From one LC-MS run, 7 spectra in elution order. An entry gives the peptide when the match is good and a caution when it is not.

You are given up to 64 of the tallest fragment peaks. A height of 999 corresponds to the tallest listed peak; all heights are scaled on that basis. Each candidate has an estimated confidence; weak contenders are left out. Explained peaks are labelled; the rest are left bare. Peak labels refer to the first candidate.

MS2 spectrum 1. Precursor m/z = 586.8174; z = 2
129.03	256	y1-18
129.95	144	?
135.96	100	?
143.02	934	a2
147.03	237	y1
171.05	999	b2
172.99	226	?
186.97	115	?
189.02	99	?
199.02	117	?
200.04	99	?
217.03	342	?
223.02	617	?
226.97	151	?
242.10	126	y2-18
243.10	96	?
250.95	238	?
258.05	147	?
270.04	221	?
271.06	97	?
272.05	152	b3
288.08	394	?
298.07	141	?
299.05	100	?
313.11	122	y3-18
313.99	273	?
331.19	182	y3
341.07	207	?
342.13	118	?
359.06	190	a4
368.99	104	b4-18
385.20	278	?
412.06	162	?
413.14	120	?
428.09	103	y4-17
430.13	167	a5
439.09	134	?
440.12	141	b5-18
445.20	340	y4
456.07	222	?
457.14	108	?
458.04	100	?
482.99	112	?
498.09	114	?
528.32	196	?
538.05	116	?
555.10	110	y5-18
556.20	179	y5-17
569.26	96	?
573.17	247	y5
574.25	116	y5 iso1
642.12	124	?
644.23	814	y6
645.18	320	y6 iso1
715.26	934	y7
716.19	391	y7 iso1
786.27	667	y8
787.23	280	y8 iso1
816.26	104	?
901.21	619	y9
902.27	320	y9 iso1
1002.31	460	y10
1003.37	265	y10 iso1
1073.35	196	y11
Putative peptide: VATN(deam)AAAQNAIK (90%)
Molecular formula: C49H85N15O18; Share of listed intensity explained: 62%; Protein match: Talin-2 (TLN2, Q9Y4G6); Neutral mass: 1171.620 Da; Order not shown by the fragments: A10-I11

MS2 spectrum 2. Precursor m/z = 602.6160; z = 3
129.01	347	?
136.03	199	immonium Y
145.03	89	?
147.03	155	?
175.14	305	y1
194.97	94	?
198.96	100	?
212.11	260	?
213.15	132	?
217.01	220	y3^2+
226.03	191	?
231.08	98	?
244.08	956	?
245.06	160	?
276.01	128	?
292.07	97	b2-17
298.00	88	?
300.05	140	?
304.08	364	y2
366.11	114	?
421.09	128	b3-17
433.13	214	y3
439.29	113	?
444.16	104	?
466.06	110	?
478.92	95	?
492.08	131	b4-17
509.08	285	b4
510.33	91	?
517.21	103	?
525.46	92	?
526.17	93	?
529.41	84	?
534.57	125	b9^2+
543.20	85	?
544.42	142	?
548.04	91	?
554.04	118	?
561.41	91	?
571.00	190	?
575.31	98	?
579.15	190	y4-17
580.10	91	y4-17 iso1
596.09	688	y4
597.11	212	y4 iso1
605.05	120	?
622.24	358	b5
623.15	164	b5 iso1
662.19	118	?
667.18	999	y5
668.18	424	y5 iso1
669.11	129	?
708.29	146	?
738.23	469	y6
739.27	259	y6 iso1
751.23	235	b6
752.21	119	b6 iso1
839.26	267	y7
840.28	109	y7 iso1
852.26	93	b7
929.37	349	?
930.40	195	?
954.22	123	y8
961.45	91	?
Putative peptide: K(carb)HEAIETDTAAYEER (50%); alternatively (carb)-KHEAIETDTAAYEER (25%)
Neutral mass: 1804.826 Da

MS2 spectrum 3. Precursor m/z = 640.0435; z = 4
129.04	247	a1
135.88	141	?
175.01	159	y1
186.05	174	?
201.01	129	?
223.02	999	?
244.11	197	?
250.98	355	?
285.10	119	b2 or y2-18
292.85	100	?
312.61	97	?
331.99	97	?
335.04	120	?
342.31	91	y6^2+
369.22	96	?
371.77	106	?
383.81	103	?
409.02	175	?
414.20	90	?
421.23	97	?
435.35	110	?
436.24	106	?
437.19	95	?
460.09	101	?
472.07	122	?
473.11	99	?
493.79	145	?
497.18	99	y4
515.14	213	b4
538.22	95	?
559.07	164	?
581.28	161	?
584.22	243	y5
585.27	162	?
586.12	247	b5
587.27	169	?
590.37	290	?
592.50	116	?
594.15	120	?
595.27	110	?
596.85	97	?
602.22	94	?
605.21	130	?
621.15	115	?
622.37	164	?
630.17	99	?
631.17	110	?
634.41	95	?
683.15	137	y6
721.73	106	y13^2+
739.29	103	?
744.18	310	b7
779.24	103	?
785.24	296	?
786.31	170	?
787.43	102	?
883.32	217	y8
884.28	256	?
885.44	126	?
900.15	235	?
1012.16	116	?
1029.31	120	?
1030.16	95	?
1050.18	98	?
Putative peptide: RQDDATGAGQDSEN(deam)EVSLVSGHQR (70%); alternatively RQDDATGAGQ(deam)DSENEVSLVSGHQR (15%)
Protein match: Ankyrin-1 (ANK1, P16157); Neutral mass: 2556.145 Da

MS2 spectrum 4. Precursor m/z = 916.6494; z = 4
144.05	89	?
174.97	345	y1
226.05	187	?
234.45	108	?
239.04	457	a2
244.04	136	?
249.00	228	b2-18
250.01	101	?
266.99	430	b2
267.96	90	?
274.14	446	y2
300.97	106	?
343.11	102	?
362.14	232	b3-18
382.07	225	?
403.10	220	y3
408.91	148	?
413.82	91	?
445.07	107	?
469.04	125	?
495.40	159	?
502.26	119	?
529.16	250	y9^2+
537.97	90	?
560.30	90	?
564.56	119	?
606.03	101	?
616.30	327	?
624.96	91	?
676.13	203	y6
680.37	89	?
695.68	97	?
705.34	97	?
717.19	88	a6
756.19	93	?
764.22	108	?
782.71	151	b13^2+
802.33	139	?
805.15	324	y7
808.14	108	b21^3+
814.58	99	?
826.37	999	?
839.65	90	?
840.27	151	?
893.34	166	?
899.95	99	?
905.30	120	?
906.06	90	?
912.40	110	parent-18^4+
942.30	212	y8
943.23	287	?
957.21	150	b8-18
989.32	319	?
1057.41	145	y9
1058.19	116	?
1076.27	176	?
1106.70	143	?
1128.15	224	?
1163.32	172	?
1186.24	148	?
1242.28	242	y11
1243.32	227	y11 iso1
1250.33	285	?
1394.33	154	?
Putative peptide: HEIDSYDDRFQSADETGQDLVNAN(deam)HEASDEVR (85%)
Molecular formula: C150H223N45O63; Share of listed intensity explained: 39%; Protein match: Spectrin alpha chain, erythrocytic 1 (SPTA1, P02549); Neutral mass: 3662.568 Da; Order not shown by the fragments: H1-E2, I3-A13, D14-V21, N22-A23, A27-D29

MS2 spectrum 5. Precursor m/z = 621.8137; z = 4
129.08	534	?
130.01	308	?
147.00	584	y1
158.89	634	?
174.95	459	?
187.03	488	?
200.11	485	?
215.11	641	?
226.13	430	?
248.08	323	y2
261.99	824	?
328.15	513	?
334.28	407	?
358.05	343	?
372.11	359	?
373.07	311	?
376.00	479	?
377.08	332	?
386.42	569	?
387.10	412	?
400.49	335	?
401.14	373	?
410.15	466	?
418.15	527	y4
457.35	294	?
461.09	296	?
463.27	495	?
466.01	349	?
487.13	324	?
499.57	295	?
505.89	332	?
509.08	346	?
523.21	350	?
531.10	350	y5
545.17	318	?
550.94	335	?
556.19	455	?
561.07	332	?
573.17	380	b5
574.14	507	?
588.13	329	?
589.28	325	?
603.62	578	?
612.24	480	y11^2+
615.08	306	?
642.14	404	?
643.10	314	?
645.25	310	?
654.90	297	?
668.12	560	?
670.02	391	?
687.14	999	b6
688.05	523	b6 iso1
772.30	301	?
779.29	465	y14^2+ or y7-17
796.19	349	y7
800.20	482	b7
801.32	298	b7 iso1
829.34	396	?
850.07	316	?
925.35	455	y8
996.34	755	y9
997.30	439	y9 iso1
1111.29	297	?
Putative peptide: SNAHYNLQN(deam)AFNLAEQHLGLTK (50%); alternatively SNAHYN(deam)LQNAFNLAEQHLGLTK (20%); alternatively SN(deam)AHYNLQNAFNLAEQHLGLTK (10%); alternatively SNAHYNLQ(deam)NAFNLAEQHLGLTK (5%)
Protein match: Spectrin beta chain, non-erythrocytic 1 (SPTBN1, Q01082); Neutral mass: 2483.226 Da

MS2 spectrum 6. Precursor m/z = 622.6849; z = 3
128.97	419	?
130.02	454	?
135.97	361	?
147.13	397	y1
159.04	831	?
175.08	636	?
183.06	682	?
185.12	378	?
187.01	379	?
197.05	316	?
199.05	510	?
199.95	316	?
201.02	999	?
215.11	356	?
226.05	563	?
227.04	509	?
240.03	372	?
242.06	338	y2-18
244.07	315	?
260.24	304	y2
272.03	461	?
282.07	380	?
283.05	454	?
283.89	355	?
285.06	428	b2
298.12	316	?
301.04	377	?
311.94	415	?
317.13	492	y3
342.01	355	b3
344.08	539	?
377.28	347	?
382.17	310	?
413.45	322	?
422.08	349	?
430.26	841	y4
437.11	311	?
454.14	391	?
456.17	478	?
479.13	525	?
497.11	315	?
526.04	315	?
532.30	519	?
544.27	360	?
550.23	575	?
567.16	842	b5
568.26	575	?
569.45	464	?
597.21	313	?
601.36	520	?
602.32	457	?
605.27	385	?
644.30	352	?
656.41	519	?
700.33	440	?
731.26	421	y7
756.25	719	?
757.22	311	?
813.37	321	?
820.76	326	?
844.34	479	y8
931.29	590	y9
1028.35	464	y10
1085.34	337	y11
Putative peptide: LK(carb)GPQITGPSLEGDLGLK (45%); alternatively (carb)-LKGPQITGPSLEGDLGLK (40%)
Protein match: Neuroblast differentiation-associated protein AHNAK (AHNAK, Q09666); Neutral mass: 1865.033 Da

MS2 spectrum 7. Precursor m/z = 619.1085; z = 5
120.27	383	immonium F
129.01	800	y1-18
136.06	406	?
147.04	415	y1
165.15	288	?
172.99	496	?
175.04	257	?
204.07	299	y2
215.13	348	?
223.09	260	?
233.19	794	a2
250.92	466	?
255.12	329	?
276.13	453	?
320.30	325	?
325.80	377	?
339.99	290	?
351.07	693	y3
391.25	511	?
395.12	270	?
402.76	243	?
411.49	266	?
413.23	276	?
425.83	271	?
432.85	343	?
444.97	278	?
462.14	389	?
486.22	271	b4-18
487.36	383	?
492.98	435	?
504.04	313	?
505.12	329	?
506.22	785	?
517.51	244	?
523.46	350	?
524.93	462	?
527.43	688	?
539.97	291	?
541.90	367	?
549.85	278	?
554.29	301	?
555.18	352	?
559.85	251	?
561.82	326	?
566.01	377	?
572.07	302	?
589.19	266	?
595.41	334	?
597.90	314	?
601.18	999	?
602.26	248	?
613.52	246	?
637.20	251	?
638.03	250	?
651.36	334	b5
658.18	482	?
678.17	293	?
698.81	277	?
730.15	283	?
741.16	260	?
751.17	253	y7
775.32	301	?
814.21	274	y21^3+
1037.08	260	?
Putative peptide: LFQDM(ox)LHSIDWMDEIKAHLLSAEFGK with an M+1 precursor (50%); alternatively LFQDMLHSIDWM(ox)DEIKAHLLSAEFGK with an M+1 precursor (35%)
Protein match: Spectrin beta chain, erythrocytic (SPTB, P11277); Neutral mass: 3090.506 Da (M+1 peak)

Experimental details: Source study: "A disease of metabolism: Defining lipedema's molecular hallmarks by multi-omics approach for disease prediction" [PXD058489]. The sample analysed here came from Homo sapiens. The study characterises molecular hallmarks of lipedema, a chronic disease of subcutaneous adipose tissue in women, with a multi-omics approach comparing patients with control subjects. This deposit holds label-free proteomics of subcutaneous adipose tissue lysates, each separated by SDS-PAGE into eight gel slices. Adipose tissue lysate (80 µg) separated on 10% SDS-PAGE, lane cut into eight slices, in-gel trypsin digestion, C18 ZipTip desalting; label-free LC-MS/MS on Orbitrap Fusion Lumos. Experimental condition: run type: fraction series; material: subcutaneous adipose tissue; fraction: gel slice 1. Digestion protease: trypsin. Measured on Orbitrap Fusion Lumos. Expect fragment mass errors of up to 0.5 m/z.